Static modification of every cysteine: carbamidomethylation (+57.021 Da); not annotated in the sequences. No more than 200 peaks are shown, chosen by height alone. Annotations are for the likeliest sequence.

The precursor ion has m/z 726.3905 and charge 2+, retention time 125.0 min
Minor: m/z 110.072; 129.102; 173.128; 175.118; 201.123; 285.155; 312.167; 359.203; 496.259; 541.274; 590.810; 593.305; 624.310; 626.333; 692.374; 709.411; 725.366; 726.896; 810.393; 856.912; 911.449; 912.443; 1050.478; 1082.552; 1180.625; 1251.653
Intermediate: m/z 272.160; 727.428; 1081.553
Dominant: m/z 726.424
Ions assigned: 175.12 is y1 +R, 359.20 is y3 +PS, 496.26 is y4 +H, 624.31 is y5 +Q, 810.39 is y6 +W, 911.45 is y7 +T, 1081.55 is y9 +GL, 541.27 is y9(2+), 1180.63 is y10 +V, 590.81 is y10(2+), 1251.65 is y11 +A, 626.33 is y11(2+), 201.12 is b2 +SL, 272.16 is b3 +A, 173.13 is a2, 110.07 is imm(H), 1082.55 is y9+i
Best match: SLAVGLTWQHPSR [confident]
Modifications: none; Chemical formula: C65H102N20O18; Monoisotopic mass: 1450.7681 Da; Matched intensity: 29%; Cleavages seen: 9 of 12; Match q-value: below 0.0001; From protein: Phenylalanine--tRNA ligase beta subunit (pheT, Q88K22); Protein positions: 753-765; Species: Pseudomonas putida; Order taken from the database: S1-L2, G5-L6, P11-S12

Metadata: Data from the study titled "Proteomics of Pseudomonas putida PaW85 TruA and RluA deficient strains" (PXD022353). This one is from Pseudomonas putida KT2440. Peptides were produced with trypsin as the protease. Spectra were acquired on LTQ Orbitrap XL.